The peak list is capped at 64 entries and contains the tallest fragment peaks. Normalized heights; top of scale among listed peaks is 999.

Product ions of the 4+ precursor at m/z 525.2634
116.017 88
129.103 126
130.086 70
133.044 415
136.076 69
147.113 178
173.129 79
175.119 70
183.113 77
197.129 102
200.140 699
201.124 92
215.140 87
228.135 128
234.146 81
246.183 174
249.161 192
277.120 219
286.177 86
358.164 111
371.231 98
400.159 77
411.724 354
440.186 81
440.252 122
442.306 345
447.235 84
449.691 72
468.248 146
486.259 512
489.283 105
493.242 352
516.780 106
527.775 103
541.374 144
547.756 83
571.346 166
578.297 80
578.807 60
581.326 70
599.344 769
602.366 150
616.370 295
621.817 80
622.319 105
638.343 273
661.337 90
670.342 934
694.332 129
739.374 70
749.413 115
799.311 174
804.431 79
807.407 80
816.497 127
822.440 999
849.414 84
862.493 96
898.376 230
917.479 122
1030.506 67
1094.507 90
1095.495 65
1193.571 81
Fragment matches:
- y1 +K, 147.113
- y2 +V, 246.183
- y3++ +V, 173.129
- y4 +P, 442.306
- y5 +V, 541.374
- y8 +NM[+15.9949]D, 917.479
- y9++ +H, 527.775
- y10++ +T, 578.297
- y11++ +S, 621.817
- y12++ +P, 670.342
- y12+++, 447.235
- y17++++, 493.242
- b3 +KLE, 371.231
- b4 +D, 486.259
- b5 +I, 599.344
- y1-H2O, 129.103
- y1-NH3, 130.086
- y12-CH4SO++, 638.343
- y12-H2O++, 661.337
- b4-H2O, 468.248
- a5, 571.346
- LED internal, 358.164
- imm(C(cam)), 133.044
- y11++ isotope, 622.319
Call: KLEDIC[+57.0215]PSTHNM[+15.9949]DVPVVK
How sure: confident
Mods: carbamidomethylation on C6 and oxidation on M12; Elemental formula: C89H148N24O30S2; Calculated monoisotopic mass: 2097.0235 Da; Precursor mass error: +0.5 ppm; Residues whose order the peaks leave open: L2-E3, N11-D13

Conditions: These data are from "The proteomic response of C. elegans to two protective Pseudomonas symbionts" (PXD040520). organism=Caenorhabditis elegans. Sample conditions: material: whole body; genotype: wild type; treatment: Pseudomonas lurida MYb11; time: 12 h post L4 (young adult); medium: peptone-free medium plates. The protein sample was treated with trypsin for digestion. Instrument: Orbitrap Fusion Lumos; fragmentation: HCD.